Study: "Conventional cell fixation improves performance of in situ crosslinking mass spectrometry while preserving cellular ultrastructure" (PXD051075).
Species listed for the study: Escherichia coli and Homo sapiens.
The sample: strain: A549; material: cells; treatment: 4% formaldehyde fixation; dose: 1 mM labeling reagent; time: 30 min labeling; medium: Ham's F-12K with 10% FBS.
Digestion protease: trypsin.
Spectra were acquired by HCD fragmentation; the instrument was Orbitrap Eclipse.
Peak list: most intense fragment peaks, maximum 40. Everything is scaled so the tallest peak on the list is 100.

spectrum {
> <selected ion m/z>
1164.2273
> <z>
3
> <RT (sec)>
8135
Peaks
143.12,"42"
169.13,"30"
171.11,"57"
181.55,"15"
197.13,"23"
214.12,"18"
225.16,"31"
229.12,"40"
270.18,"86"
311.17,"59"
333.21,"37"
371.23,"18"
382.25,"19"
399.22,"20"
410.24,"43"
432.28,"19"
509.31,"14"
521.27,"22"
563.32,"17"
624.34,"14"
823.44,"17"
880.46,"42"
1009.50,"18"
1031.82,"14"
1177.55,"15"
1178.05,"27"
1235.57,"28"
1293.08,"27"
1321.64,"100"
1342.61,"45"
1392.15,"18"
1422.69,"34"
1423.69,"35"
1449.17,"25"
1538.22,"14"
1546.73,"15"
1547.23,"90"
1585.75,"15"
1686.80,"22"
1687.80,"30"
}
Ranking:
#1 GLVEPVNVVDN[+0.9840]GDGTHTVTYTPSQEGPYMVSVK - fair
#2 GLVEPVN[+0.9840]VVDNGDGTHTVTYTPSQEGPYMVSVK - speculative
Measured neutral mass: 3489.660 Da
Annotated peaks (best match): [(333.21, "y3"), (432.28, "y4"), (563.32, "y5"), (823.44, "y7"), (880.46, "y8"), (1009.50, "y9"), (1321.64, "y12"), (1422.69, "y13"), (1585.75, "y14"), (1686.80, "y15"), (1546.73, "y29^2+"), (171.11, "b2"), (270.18, "b3"), (399.22, "b4"), (1177.55, "b23^2+"), (1538.22, "y29-NH3^2+"), (1687.80, "b17-H2O"), (143.12, "a2"), (371.23, "a4"), (169.13, "int PV-CO"), (197.13, "int PV"), (214.12, "int VN"), (229.12, "int VE"), (311.17, "int PVN"), (410.24, "int PVNV"), (509.31, "int PVNVV"), (624.34, "int PVNVVD"), (1178.05, "b23^2+ isotope"), (1423.69, "y13 isotope")]